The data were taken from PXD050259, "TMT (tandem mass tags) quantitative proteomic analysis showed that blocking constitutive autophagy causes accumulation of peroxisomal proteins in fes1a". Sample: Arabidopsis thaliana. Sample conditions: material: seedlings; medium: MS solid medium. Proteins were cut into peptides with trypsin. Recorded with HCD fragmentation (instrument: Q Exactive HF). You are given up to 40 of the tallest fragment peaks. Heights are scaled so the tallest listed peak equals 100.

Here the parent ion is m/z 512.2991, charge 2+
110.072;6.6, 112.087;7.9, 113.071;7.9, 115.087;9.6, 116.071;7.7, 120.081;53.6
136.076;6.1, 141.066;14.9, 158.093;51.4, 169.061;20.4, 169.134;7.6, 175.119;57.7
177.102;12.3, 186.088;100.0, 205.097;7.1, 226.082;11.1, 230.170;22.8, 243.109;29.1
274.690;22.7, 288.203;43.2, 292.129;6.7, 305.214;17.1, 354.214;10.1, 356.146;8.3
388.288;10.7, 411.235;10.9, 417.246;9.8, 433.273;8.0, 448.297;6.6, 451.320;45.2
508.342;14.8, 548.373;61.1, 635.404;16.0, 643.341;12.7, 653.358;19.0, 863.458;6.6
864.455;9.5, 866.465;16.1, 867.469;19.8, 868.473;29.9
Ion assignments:
ion	m/z
imm. R-NH3	112.087
imm. Y	136.076
y1-NH3	158.093
y1	175.119
whole tag	305.214
y3-NH3	354.214
y4-NH3	411.235
b2	433.273
b4	653.358
Possible peptides: {"[TMTpro]-AGYGPVR": "very likely"}
Molecular formula: C40[13C]7H75N11[15N]2O12
Monoisotopic mass: 1022.5834 Da
Precursor mass error: +0.3 ppm
Bond coverage: 3 of 6
Precursor neutral mass: 1022.584 Da